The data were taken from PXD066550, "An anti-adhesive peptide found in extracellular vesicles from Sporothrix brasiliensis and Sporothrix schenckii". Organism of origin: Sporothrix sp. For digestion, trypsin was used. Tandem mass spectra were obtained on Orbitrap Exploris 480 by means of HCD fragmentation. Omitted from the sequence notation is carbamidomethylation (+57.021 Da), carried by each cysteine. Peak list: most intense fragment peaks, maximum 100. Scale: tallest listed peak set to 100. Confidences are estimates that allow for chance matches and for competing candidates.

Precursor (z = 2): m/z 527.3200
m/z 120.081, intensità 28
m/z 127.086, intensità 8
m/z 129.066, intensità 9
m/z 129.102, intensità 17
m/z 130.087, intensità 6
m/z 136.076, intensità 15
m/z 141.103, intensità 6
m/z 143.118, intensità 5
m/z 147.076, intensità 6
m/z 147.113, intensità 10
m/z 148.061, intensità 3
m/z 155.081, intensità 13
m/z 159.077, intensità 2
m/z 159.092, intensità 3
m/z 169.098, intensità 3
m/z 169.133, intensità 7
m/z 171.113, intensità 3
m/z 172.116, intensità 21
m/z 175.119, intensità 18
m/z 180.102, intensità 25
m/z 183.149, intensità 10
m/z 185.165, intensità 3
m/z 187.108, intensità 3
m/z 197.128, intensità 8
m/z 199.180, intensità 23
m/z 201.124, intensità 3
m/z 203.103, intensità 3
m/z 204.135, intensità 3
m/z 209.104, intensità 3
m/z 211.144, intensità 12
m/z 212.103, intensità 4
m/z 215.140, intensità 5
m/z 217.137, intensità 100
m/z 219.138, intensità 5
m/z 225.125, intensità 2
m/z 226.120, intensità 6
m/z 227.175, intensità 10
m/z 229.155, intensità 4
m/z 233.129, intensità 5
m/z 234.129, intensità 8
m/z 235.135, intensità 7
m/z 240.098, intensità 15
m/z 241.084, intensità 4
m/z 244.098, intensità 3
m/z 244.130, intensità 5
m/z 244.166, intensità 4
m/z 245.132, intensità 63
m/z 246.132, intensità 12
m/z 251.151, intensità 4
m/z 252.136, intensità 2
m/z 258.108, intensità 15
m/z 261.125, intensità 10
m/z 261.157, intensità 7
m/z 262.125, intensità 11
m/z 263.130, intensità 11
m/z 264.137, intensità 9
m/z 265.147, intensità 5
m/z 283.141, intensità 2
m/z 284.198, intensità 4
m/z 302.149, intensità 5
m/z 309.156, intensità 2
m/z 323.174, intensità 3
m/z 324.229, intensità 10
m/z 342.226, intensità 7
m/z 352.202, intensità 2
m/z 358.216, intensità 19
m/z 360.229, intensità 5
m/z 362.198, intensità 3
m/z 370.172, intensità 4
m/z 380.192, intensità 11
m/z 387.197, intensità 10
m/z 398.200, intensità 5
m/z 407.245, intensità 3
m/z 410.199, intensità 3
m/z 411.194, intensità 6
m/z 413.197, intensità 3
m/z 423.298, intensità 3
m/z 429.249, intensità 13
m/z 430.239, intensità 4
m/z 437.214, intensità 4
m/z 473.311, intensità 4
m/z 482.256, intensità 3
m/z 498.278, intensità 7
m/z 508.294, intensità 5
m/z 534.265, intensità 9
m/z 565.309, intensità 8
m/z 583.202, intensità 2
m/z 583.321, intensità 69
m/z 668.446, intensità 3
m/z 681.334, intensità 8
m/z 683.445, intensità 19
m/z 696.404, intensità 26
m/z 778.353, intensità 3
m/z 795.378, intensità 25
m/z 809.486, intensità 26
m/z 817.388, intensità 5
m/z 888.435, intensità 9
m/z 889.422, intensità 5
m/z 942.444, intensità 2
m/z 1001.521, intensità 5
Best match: EQIPLLVNK (0.90)
Chemical formula: C48H84N12O14 | Calculated monoisotopic mass: 1052.6230 Da | Intensity explained: 11% | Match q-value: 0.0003 | Measured neutral mass: 1052.625 Da | Residues the ladder does not order: E1-Q2, P4-L5
Fragment assignments: 147.113 -> y1 | 261.157 -> y2 | 360.229 -> y3 | 473.311 -> y4 | 683.445 -> y6 | 342.226 -> y6²⁺ | 258.108 -> b2 | 129.102 -> y1-H2O | 130.087 -> y1-NH3 | 244.130 -> y2-NH3 | 240.098 -> b2-H2O | 241.084 -> b2-NH3